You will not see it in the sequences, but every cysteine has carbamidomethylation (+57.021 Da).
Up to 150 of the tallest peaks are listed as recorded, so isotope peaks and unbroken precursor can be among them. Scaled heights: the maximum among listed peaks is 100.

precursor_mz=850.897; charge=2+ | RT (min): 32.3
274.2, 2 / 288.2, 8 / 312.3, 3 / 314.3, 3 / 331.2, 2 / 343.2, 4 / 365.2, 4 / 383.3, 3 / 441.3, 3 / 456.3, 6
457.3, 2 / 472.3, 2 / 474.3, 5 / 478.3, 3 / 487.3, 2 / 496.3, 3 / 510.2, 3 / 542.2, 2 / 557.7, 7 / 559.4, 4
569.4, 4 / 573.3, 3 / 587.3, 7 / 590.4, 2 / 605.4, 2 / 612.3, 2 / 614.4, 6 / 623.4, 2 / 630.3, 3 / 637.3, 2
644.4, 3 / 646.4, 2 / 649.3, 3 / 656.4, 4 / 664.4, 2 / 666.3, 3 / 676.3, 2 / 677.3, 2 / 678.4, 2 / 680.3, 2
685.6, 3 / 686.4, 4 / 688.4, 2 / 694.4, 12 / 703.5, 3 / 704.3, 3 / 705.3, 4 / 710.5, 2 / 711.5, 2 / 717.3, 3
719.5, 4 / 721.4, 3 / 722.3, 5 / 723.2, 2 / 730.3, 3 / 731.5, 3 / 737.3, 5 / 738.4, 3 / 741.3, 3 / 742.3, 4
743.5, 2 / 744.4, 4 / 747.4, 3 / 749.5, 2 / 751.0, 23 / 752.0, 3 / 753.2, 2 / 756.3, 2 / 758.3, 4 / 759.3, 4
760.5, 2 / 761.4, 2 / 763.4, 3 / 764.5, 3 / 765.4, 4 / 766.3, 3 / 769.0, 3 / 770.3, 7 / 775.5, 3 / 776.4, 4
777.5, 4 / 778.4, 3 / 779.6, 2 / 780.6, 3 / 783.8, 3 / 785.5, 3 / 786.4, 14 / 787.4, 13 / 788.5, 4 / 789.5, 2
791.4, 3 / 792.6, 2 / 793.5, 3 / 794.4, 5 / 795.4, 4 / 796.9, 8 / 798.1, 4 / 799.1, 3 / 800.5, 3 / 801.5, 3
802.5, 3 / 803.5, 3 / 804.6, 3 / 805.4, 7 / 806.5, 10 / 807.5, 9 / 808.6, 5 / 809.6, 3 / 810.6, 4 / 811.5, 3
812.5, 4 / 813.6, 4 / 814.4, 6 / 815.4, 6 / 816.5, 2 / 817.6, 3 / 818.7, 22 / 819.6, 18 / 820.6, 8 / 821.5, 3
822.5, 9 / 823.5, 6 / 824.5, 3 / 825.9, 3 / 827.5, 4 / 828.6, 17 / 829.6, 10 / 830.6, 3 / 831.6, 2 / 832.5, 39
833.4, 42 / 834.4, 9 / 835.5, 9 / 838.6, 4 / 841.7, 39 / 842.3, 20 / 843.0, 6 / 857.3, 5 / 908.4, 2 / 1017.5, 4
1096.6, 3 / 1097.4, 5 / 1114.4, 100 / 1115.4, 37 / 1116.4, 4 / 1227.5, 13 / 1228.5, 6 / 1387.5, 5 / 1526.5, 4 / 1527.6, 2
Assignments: 312.3 y2 | 314.3 b3 | 441.3 y3 | 456.3 b4-H2O | 457.3 b4-H2O isotope | 474.3 b4 | 559.4 a5 | 587.3 b5 | 694.4 y11++ | 751.0 y12++ | 770.3 y6 | 841.7 precursor-H2O++ | 857.3 y7 | 1114.4 y9 | 1115.4 y9 isotope | 1227.5 y10 | 1228.5 y10 isotope | 1387.5 y11
Plausible peptides: {"SLLCLPCSNSQEHR": "very strong, 99%"}
Mods: only the fixed ones
Monoisotopic mass: 1699.7770 Da
Cleavages seen: 8 of 13
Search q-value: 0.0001
Precursor neutral mass: 1699.779 Da

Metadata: Sample details: run type: standard; material: synthetic tryptic peptide pool. Note that the data were acquired on Orbitrap Fusion ETD with CID fragmentation. MS2 resolution: low (0.5 m/z tolerance). Origin: chemical peptide synthesis.